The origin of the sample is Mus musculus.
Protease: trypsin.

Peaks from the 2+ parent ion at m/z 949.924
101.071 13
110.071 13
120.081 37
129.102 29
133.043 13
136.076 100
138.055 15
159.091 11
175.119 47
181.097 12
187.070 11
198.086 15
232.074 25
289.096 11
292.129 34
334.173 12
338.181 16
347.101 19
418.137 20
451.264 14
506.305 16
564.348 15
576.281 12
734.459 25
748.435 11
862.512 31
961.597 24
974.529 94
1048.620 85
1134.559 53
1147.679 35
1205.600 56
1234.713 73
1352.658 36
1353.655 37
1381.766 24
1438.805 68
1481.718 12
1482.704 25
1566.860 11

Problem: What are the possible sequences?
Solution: AC[+57.0215]GEEFAC[+57.0215]PELEALFR (confident, 99%)

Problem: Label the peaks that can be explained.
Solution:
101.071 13 unknown
110.071 13 unknown
120.081 37 Imm-F
129.102 29 unknown
133.043 13 Imm-C(cam)
136.076 100 unknown
138.055 15 unknown
159.091 11 unknown
175.119 47 y1
181.097 12 unknown
187.070 11 unknown
198.086 15 unknown
232.074 25 b2
289.096 11 b3
292.129 34 unknown
334.173 12 unknown
338.181 16 unknown
347.101 19 internal C[+57.0215]GE
418.137 20 b4
451.264 14 unknown
506.305 16 y4
564.348 15 unknown
576.281 12 unknown
734.459 25 unknown
748.435 11 y6
862.512 31 unknown
961.597 24 unknown
974.529 94 y8
1048.620 85 unknown
1134.559 53 y9
1147.679 35 unknown
1205.600 56 y10
1234.713 73 unknown
1352.658 36 y11
1353.655 37 y11 M+1
1381.766 24 unknown
1438.805 68 unknown
1481.718 12 y12
1482.704 25 unknown
1566.860 11 unknown
Likely interfering peptide: GLYQGFSVSVQGIIIYR [z=2] - 334.173 b3, 338.181 y2, 451.264 y3, 564.348 y4, 734.459 y6, 862.512 y7, 1048.620 y9, 1147.679 y10, 1234.713 y11, 1438.805 y13, 1566.860 y14